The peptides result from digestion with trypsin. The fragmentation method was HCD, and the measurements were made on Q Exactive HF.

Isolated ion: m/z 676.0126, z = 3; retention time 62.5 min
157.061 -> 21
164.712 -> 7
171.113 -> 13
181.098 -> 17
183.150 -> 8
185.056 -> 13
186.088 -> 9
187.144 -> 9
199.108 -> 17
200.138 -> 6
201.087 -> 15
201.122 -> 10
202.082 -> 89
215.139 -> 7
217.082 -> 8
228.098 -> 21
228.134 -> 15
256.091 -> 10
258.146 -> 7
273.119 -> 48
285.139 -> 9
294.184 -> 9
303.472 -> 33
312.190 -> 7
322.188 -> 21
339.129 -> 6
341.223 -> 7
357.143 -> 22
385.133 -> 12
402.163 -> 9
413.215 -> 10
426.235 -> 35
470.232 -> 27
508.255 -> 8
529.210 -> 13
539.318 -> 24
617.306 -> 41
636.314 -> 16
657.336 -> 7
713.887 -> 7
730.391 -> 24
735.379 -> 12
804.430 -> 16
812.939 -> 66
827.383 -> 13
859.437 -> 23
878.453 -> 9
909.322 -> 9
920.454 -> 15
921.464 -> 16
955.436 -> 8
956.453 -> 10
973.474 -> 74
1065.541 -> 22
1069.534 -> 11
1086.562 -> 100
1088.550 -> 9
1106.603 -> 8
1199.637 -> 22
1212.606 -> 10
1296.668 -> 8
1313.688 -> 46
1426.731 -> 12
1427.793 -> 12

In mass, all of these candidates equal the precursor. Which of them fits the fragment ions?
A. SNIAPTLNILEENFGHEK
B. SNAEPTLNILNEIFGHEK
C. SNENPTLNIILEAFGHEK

Candidate B, SNAEPTLNILNEIFGHEK. Count the b and y ions that match: 4 for A, 16 for B and 4 for C.

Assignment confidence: confident, 99%
Marked peaks:
| m/z | ion |
|---|---|
| 413.22 | y3 +HEK |
| 470.23 | y4 +G |
| 617.31 | y5 +F |
| 730.39 | y6 +I |
| 859.44 | y7 +E |
| 973.47 | y8 +N |
| 1086.56 | y9 +L |
| 1199.64 | y10 +I |
| 1313.69 | y11 +N |
| 657.34 | y11 2+ |
| 713.89 | y12 2+ +L |
| 812.94 | y14 2+ +PT |
| 202.08 | b2 +SN |
| 273.12 | b3 +A |
| 402.16 | b4 +E |
| 827.38 | b8 |
| 258.15 | y2-H2O |
| 956.45 | y8-NH3 |
| 1069.53 | y9-NH3 |
| 804.43 | y14-NH3 2+ |
| 185.06 | b2-NH3 |
| 256.09 | b3-NH3 |
| 385.13 | b4-NH3 |
| 171.11 | int(PT-CO) |
| 181.10 | int(PT-H2O) |
| 186.09 | int(NA) |
| 187.14 | int(TL-CO) |
| 199.11 | int(PT) |
| 200.14 | int(LN-CO) |
| 201.09 | int(AE) |
| 215.14 | int(TL) |
| 228.13 | int(LN) |
| 294.18 | int(PTL-H2O) |
| 312.19 | int(PTL) |
| 426.24 | int(PTLN) |
| 539.32 | int(PTLNI) |